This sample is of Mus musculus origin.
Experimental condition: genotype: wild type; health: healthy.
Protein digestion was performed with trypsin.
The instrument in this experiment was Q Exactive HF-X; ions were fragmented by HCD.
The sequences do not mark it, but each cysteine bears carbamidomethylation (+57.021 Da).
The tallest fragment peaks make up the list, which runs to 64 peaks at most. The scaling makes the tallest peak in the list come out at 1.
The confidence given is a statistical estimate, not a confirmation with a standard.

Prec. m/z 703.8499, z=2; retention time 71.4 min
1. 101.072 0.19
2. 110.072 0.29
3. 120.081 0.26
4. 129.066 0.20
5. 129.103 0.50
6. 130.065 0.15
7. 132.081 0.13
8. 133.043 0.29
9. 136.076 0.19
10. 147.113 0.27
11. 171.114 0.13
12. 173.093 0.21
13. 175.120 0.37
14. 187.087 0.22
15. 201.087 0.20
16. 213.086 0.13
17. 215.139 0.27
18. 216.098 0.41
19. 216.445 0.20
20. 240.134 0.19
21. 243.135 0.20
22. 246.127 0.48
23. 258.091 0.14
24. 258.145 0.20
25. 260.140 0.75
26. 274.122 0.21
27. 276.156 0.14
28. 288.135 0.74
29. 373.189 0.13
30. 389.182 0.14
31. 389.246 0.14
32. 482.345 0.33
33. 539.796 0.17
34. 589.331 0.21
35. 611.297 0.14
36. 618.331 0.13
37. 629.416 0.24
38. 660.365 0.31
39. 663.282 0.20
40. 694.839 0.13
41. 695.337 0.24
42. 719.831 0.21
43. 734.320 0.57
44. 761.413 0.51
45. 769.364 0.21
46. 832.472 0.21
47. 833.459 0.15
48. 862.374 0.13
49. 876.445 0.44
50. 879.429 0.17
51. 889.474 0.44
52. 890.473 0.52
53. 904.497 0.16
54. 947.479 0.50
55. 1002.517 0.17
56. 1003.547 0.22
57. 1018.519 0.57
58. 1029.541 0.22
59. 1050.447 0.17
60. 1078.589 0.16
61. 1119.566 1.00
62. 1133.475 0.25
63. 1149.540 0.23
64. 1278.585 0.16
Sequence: TWTAADTAAEITR (confidence 99%)
Modified residues: none; Calculated mass: 1405.6838 Da; Mass error: +1.1 ppm; Share of listed intensity explained: 35%; Bond coverage: 9 of 12; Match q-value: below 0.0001; Protein: H-2 class I histocompatibility antigen, TLA(B) alpha chain (H2-T3, P14432); Taxon: Mus musculus; Precursor neutral mass: 1405.685 Da
Peak identities: 175.120 (y1), 260.140 (a2), 288.135 (b2), 389.182 (b3), 389.246 (y3), 589.331 (y5), 660.365 (y6), 694.839 (p-H2O 2+), 695.337 (p-NH3 2+), 761.413 (y7), 876.445 (y8), 947.479 (y9), 1018.519 (y10), 1119.566 (y11)